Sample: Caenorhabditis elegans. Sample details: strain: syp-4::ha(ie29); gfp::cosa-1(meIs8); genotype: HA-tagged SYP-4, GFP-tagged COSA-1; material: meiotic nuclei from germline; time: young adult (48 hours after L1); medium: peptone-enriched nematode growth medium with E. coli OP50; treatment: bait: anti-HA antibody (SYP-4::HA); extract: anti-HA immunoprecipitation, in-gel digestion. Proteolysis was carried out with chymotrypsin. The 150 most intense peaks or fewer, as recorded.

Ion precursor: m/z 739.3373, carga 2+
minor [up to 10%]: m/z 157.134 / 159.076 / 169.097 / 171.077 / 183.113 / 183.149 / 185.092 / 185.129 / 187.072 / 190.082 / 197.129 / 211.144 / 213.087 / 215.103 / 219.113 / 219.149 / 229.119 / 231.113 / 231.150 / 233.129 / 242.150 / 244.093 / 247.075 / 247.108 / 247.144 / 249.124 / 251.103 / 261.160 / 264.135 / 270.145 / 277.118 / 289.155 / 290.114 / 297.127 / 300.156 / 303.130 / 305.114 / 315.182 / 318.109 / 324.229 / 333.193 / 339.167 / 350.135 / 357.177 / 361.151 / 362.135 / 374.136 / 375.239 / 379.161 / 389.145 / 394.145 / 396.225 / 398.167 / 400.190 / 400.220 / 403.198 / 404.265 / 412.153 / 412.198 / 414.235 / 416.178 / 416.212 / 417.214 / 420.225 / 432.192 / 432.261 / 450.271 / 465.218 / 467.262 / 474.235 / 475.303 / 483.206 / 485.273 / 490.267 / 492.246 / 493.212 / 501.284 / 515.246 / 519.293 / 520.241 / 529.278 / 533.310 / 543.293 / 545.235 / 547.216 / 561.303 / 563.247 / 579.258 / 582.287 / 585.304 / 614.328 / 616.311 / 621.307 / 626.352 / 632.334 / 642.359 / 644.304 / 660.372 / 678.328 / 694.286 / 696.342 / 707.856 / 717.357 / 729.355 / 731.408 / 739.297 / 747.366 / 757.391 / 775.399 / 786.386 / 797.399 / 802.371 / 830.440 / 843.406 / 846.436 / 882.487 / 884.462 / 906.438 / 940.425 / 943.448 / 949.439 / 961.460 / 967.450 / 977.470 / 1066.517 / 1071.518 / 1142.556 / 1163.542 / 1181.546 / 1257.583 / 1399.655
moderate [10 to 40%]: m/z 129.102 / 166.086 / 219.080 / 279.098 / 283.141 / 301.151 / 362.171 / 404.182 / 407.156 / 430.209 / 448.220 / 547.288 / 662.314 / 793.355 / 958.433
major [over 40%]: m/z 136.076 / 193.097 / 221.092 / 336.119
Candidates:
1. GYDALN[Deamidated]GKFVDMF (prob. 99%)
Modifications: deamidation on N6
Formula: C68H96N14O21S
Monoisotopic mass: 1476.6595 Da
Precursor mass error: +0.4 ppm
Matched intensity: 61%
Bonds covered: 10 of 12
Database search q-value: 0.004
Protein: Chaperonin homolog Hsp-60, mitochondrial (hsp-60, P50140)
Location: 494-506
Protein's organism: Caenorhabditis elegans
Interpreted peaks:
166.09 → y1
297.13 → y2
412.15 → y3
786.39 → y6
843.41 → y7
958.43 → y8
1071.52 → y9
1142.56 → y10
1257.58 → y11
221.09 → b2
336.12 → b3
407.16 → b4
520.24 → b5
967.45 → b9
1066.52 → b10
1181.55 → b11
394.15 → y3-H2O
493.21 → y4-H2O
940.43 → y8-H2O
318.11 → b3-H2O
389.15 → b4-H2O
802.37 → b8-H2O
949.44 → b9-H2O
1163.54 → b11-H2O
193.10 → a2
379.16 → a4
492.25 → a5
157.13 → AL-CO internal
159.08 → DA-CO internal
185.13 → AL internal
187.07 → DA internal
215.10 → VD internal
219.08 → DM-CO internal
219.15 → FV-CO internal
229.12 → LN[Deamidated] internal
247.08 → DM internal
247.14 → FV internal
251.10 → YD-CO internal
279.10 → YD internal
300.16 → DAL internal
301.15 → N[Deamidated]GK internal
333.19 → GKF internal
350.14 → YDA internal
357.18 → ALN[Deamidated]G internal
362.17 → FVD internal
375.24 → KFV internal
414.24 → LN[Deamidated]GK internal
432.26 → GKFV internal
448.22 → N[Deamidated]GKF internal
490.27 → KFVD internal
136.08 → imm(Y)